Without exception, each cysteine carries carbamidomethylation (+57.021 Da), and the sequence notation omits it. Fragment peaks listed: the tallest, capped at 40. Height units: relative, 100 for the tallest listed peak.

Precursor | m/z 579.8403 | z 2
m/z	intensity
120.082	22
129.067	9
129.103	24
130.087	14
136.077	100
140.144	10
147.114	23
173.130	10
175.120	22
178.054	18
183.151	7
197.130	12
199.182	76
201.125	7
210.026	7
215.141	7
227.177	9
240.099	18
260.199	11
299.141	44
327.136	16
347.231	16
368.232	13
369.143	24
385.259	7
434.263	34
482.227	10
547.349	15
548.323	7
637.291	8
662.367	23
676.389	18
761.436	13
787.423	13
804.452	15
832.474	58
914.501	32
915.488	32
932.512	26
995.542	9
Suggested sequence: LIQQELSSLK (almost certain)
PTMs: none | Calculated mass: 1157.6656 Da | Explained intensity: 46% | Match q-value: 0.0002 | Species: Homo sapiens | Order not fixed by the main ion series: none
Annotation:
| m/z | ion |
|---|---|
| 129.103 | y1-H2O |
| 130.087 | y1-NH3 |
| 147.114 | y1 |
| 173.130 | internal-LS-CO |
| 199.182 | a2 |
| 201.125 | internal-LS |
| 227.177 | b2 |
| 260.199 | y2 |
| 347.231 | y3 |
| 434.263 | y4 |
| 547.349 | y5 |
| 676.389 | y6 |
| 787.423 | y7-NH3 |
| 804.452 | y7 |
| 914.501 | y8-H2O |
| 915.488 | y8-NH3 |
| 932.512 | y8 |
| 995.542 | b9-NH3 |

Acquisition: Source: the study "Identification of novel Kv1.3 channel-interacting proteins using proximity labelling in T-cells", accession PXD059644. The sample was taken from Homo sapiens. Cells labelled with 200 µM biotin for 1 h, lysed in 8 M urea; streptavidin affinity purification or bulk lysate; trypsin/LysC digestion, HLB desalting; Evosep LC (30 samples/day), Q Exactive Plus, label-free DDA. Peptides were produced with trypsin as the protease. Fragments with a clear isotope pattern were recalculated as singly charged ions.